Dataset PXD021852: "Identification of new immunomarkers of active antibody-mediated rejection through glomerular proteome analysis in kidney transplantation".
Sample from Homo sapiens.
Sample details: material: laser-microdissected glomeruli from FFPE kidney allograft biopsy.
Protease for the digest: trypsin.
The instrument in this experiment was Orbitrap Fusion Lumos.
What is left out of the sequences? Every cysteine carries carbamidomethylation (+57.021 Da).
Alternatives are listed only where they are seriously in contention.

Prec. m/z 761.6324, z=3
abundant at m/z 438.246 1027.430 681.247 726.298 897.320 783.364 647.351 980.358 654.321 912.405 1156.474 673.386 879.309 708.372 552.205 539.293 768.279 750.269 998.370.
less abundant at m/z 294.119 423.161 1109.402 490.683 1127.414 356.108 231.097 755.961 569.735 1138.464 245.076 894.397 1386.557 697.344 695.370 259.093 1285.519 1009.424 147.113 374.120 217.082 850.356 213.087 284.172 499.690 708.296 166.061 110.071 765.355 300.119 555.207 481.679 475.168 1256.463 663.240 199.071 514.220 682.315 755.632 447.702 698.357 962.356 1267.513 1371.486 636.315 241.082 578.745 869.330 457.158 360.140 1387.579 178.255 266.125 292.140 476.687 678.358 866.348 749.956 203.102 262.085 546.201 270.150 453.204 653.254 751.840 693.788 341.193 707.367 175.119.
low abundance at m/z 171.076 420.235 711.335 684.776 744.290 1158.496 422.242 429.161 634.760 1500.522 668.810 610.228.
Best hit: [Formyl]-HQEEESETEEDEEDTPGHK [0.85]
Matched intensity: 77%
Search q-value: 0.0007
From protein: Filaggrin-2 (FLG2, Q5D862)
Residues: 108-126
Peak annotations: [(438.246, "y4"), (1027.430, "y9"), (681.247, "b5"), (897.320, "b7"), (783.364, "y7"), (980.358, "b8-H2O"), (654.321, "y6"), (912.405, "y8"), (1156.474, "y10"), (879.309, "b7-H2O"), (552.205, "b4"), (539.293, "y5"), (768.279, "b6"), (750.269, "b6-H2O"), (998.370, "b8"), (294.119, "b2"), (423.161, "b3"), (1109.402, "b9-H2O"), (490.683, "b8-H2O^2"), (1127.414, "b9"), (356.108, "int EED-H2O"), (231.097, "int ET"), (755.961, "p-NH3^3"), (569.735, "y10-H2O^2"), (1138.464, "y10-H2O"), (245.076, "int ED"), (894.397, "y8-H2O"), (1386.557, "y12"), (259.093, "int EE"), (1285.519, "y11"), (1009.424, "y9-H2O"), (147.113, "y1"), (374.120, "int EED"), (217.082, "int ES"), (213.087, "int ET-H2O"), (284.172, "y2"), (499.690, "b8^2"), (166.061, "b1"), (110.071, "immonium H"), (765.355, "y7-H2O"), (555.207, "b9-H2O^2"), (475.168, "int EEES"), (1256.463, "b10"), (663.240, "b5-H2O"), (199.071, "int ES-H2O"), (514.220, "y9^2"), (755.632, "p-H2O^3"), (447.702, "y8-H2O^2"), (1267.513, "y11-H2O"), (1371.486, "b11"), (636.315, "y6-H2O"), (241.082, "int EE-H2O"), (578.745, "y10^2"), (869.330, "a7"), (360.140, "int ETE"), (266.125, "a2"), (292.140, "int PGH"), (866.348, "y15^2"), (203.102, "int ET-CO"), (270.150, "y5^2"), (653.254, "a5"), (693.788, "y12^2"), (341.193, "y3"), (420.235, "y4-H2O"), (684.776, "y12-H2O^2"), (1500.522, "b12")]